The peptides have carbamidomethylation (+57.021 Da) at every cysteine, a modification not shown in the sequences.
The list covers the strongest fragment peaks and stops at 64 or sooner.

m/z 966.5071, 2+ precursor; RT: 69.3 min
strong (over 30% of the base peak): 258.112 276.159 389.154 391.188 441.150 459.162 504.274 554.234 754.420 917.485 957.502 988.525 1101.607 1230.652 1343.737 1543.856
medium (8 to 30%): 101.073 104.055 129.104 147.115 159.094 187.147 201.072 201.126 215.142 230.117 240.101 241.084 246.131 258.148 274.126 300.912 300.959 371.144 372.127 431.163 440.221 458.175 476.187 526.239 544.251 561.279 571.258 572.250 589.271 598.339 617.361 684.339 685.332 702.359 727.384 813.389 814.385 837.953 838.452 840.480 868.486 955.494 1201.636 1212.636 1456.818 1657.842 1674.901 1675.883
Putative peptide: QEMSLIELAYHILDEK
Assignment confidence: 99%
Competing matches: none
Modifications: none
Chemical formula: C86H138N20O28S
Calculated monoisotopic mass: 1930.9710 Da
Precursor mass error: +14.8 ppm
Matched intensity: 76%
Backbone bonds with an ion: 14 of 15
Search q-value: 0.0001
Species: Brochothrix thermosphacta
Order not shown by the fragments: Q1-E2
Annotation: 101.07: a1, 104.06: imm(M), 129.10: y1-H2O, 147.12: y1, 201.13: int. SL, 230.12: a2, 240.10: b2-H2O, 241.08: b2-NH3, 258.11: b2, 258.15: y2-H2O, 276.16: y2, 371.14: b3-H2O, 372.13: b3-NH3, 389.15: b3, 391.19: y3, 458.18: b4-H2O, 459.16: b4-NH3, 476.19: b4, 504.27: y4, 561.28: a5, 571.26: b5-H2O, 572.25: b5-NH3, 589.27: b5, 617.36: y5, 685.33: b6-NH3, 702.36: b6, 754.42: y6, 813.39: b7-H2O, 837.95: y14^2, 838.45: y14^2 isotope, 917.49: y7, 957.50: precursor-H2O^2, 988.53: y8, 1101.61: y9, 1212.64: y10-H2O, 1230.65: y10, 1343.74: y11, 1456.82: y12, 1543.86: y13, 1674.90: y14

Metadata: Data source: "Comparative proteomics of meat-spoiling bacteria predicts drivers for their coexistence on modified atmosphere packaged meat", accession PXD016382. Conditions of this sample: material: bacterial cells; medium: meat simulation medium; time: exponential growth phase. Proteins were subjected to digestion with trypsin. MS instrument: Q Exactive HF-X | fragmentation: HCD.